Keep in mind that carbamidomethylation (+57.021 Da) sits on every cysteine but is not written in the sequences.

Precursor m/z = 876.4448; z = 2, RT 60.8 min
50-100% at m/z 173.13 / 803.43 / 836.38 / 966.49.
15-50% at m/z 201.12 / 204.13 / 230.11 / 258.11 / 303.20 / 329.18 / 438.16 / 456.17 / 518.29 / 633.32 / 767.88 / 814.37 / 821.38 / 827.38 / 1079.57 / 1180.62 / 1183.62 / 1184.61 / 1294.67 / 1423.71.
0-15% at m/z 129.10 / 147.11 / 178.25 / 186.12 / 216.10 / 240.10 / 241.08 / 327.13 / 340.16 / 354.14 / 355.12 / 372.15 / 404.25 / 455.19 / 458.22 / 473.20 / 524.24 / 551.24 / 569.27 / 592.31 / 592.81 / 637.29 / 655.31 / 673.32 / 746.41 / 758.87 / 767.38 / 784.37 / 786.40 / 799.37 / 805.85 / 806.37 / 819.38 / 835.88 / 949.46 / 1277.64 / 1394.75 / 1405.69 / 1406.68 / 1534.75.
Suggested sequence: TVQENTLYGLDNTVGK
Assignment confidence: 0.99
Calculated monoisotopic mass: 1750.8737 Da | Error: +0.7 ppm | Share of listed intensity explained: 67% | Cleavages seen: 14 of 15 | Source protein: Copper amine oxidase-like protein (Moth_2343, Q2RG10) | Protein positions: 191-206 | Protein's organism: Moorella thermoacetica | Peptide ends: one end was not made by the enzyme | Order taken from the database: T1-V2
Marked peaks: 147.11 [y1], 204.13 [y2], 303.20 [y3], 404.25 [y4], 518.29 [y5], 633.32 [y6], 746.41 [y7], 803.43 [y8], 966.49 [y9], 1079.57 [y10], 1180.62 [y11], 1294.67 [y12], 1423.71 [y13], 201.12 [b2], 329.18 [b3], 458.22 [b4], 673.32 [b6], 786.40 [b7], 949.46 [b8], 129.10 [y1-H2O], 186.12 [y2-H2O], 1277.64 [y12-NH3], 1405.69 [y13-H2O], 1406.68 [y13-NH3], 1534.75 [y14-NH3], 767.38 [y14-H2O++], 655.31 [b6-H2O], 173.13 [a2], 216.10 [NT internal], 230.11 [QE-CO internal], 240.10 [QE-H2O internal], 258.11 [QE internal], 354.14 [QEN-H2O internal], 372.15 [QEN internal], 473.20 [QENT internal], 767.88 [y14-H2O++ 13C]

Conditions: Sample origin: Moorella thermoacetica ATCC 39073. Sample details: strain: ATCC 39073. The digesting enzyme was trypsin. Recorded with HCD fragmentation (instrument: Orbitrap Fusion Lumos).